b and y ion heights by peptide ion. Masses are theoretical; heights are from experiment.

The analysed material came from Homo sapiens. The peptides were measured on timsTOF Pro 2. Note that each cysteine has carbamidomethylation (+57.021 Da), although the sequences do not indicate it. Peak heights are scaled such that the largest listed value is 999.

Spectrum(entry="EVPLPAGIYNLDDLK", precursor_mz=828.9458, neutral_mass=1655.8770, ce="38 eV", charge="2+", productMz=[229.118, 326.171, 375.224, 439.255, 490.251, 664.366, 717.378, 777.451, 880.441, 993.525, 1050.547, 1054.557, 1121.584, 1218.636], intensity=[999, 583, 677, 666, 520, 759, 302, 759, 489, 489, 812, 375, 448, 739], assignment=["b2+", "b3+", "y3+", "b4+", "y4+", "b7+", "y6+", "b8+", "y7+", "y8+", "y9+", "b10+", "y10+", "y11+"])

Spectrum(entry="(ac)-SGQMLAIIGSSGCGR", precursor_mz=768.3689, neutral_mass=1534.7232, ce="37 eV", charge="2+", productMz=[315.130, 446.170, 559.254, 630.292, 680.278, 743.376, 793.362, 856.460, 906.446, 977.483, 1000.513, 1090.567], intensity=[102, 999, 919, 818, 431, 295, 999, 102, 454, 545, 386, 488], assignment=["b3+", "b4+", "b5+", "b6+", "y7+", "b7+", "y8+", "b8+", "y9+", "y10+", "b10+", "y11+"])

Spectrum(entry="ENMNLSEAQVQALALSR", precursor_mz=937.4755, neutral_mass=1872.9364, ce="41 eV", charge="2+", productMz=[244.093, 262.151, 375.133, 375.235, 446.272, 489.176, 559.356, 602.260, 630.393, 758.452, 818.335, 857.520, 889.372, 985.579, 1017.431, 1056.616, 1116.499, 1272.691, 1315.595, 1385.775], intensity=[972, 972, 693, 495, 585, 792, 513, 999, 594, 585, 450, 333, 459, 576, 171, 567, 639, 207, 504, 423], assignment=["b2+", "y2+", "b3+", "y3+", "y4+", "b4+", "y5+", "b5+", "y6+", "y7+", "b7+", "y8+", "b8+", "y9+", "b9+", "y10+", "b10+", "y12+", "b12+", "y13+"])

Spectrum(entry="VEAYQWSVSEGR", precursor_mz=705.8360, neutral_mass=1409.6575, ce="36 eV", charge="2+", productMz=[229.118, 232.140, 300.155, 361.183, 448.215, 547.283, 591.277, 634.315, 777.357, 820.395, 948.453, 1111.517, 1182.554], intensity=[681, 370, 710, 644, 422, 584, 252, 999, 340, 444, 896, 466, 407], assignment=["b2+", "y2+", "b3+", "y3+", "y4+", "y5+", "b5+", "y6+", "b6+", "y7+", "y8+", "y9+", "y10+"])

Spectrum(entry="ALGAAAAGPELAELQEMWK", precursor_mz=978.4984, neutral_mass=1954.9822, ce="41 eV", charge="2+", productMz=[455.261, 464.233, 526.298, 583.320, 721.334, 809.415, 922.499, 963.460, 1147.582, 1373.677, 1430.698, 1643.810], intensity=[655, 613, 999, 487, 302, 193, 386, 470, 76, 76, 160, 361], assignment=["b6+", "y3+", "b7+", "b8+", "y5+", "b10+", "b11+", "y7+", "y9+", "y11+", "y12+", "y15+"])

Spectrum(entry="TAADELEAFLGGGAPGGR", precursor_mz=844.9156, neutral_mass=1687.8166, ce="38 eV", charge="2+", productMz=[359.156, 386.215, 457.252, 488.199, 514.273, 571.295, 601.283, 628.316, 730.325, 741.400, 801.362, 888.469, 948.431, 959.506, 1061.515, 1088.548, 1118.536, 1201.632, 1232.579, 1303.616, 1330.675, 1445.702], intensity=[122, 453, 239, 109, 220, 334, 289, 999, 69, 339, 260, 429, 223, 315, 193, 119, 24, 29, 119, 82, 53, 74], assignment=["b4+", "y4+", "y5+", "b5+", "y6+", "y7+", "b6+", "y8+", "b7+", "y9+", "b8+", "y10+", "b9+", "y11+", "b10+", "y12+", "b11+", "y13+", "b13+", "b14+", "y14+", "y15+"])

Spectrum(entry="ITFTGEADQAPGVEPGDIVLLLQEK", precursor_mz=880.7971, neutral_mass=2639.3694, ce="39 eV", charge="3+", productMz=[404.214, 463.255, 517.298, 612.864, 630.382, 649.319, 677.385, 720.356, 743.466, 803.956, 835.383, 839.475, 842.535, 955.619, 963.442, 1034.479, 1070.646, 1127.667, 1188.553, 1224.720, 1287.622, 1353.762, 1416.664, 1509.852, 1606.905], intensity=[403, 266, 472, 591, 170, 46, 243, 151, 335, 532, 385, 179, 999, 110, 376, 302, 348, 225, 266, 403, 339, 55, 55, 156, 41], assignment=["y3+", "b4+", "y4+", "y11++", "y5+", "b6+", "y12++", "b7+", "y6+", "y15++", "b8+", "y16++", "y7+", "y8+", "b9+", "b10+", "y9+", "y10+", "b12+", "y11+", "b13+", "y12+", "b14+", "y14+", "y15+"])

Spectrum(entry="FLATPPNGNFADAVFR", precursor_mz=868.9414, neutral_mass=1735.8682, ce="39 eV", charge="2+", productMz=[261.160, 332.197, 433.245, 492.293, 530.297, 607.320, 741.393, 1110.533, 1130.563, 1207.585, 1304.638], intensity=[259, 764, 729, 576, 658, 470, 588, 623, 564, 858, 999], assignment=["b2+", "b3+", "b4+", "y4+", "b5+", "y5+", "b7+", "y10+", "b11+", "y11+", "y12+"])

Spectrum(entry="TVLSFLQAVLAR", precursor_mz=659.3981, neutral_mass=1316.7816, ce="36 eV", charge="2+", productMz=[458.309, 529.346, 657.404, 661.392, 770.488, 917.557, 959.556, 1004.589, 1117.673], intensity=[389, 721, 932, 289, 611, 366, 999, 611, 666], assignment=["y4+", "y5+", "y6+", "b6+", "y7+", "y8+", "b9+", "y9+", "y10+"])

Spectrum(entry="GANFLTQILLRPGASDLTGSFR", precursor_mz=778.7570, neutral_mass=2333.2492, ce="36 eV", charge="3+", productMz=[243.109, 322.187, 390.177, 398.203, 466.241, 503.261, 554.275, 567.289, 604.309, 614.364, 632.326, 680.373, 688.868, 732.367, 745.410, 801.952, 845.452, 865.981, 882.432, 916.505, 953.469, 958.536, 973.047, 1010.490, 1046.581, 1071.620, 1103.603, 1107.543, 1227.721], intensity=[237, 180, 395, 147, 60, 352, 420, 212, 265, 167, 462, 242, 450, 147, 485, 485, 125, 232, 185, 325, 92, 22, 999, 140, 290, 122, 200, 325, 57], assignment=["b3+", "y2+", "b4+", "y7++", "y4+", "b5+", "y11++", "y5+", "b6+", "b11++", "y12++", "y6+", "y13++", "b7+", "y14++", "y15++", "b8+", "y16++", "y8+", "y17++", "y9+", "b9+", "y18++", "y10+", "y19++", "b10+", "y20++", "y11+", "b11+"])

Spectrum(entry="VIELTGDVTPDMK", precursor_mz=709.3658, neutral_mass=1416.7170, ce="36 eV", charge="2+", productMz=[278.153, 342.202, 455.286, 490.233, 556.334, 591.281, 690.349, 728.383, 805.376, 827.451, 862.398, 963.445, 1076.529, 1205.572], intensity=[524, 375, 375, 999, 524, 799, 649, 466, 325, 591, 425, 849, 483, 216], assignment=["y2+", "b3+", "b4+", "y4+", "b5+", "y5+", "y6+", "b7+", "y7+", "b8+", "y8+", "y9+", "y10+", "y11+"])

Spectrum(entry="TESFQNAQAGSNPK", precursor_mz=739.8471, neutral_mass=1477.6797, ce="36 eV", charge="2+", productMz=[465.198, 502.262, 573.299, 593.257, 701.358, 772.395, 778.337, 886.438, 1014.496, 1161.565, 1248.597], intensity=[534, 805, 999, 475, 437, 87, 669, 727, 398, 107, 262], assignment=["b4+", "y5+", "y6+", "b5+", "y7+", "y8+", "b7+", "y9+", "y10+", "y11+", "y12+"])

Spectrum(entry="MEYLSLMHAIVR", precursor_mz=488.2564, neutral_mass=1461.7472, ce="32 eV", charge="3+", productMz=[274.187, 387.271, 424.154, 458.309, 595.367, 726.408, 839.492, 926.524, 1039.608], intensity=[863, 878, 772, 500, 999, 575, 515, 545, 954], assignment=["y2+", "y3+", "b3+", "y4+", "y5+", "y6+", "y7+", "y8+", "y9+"])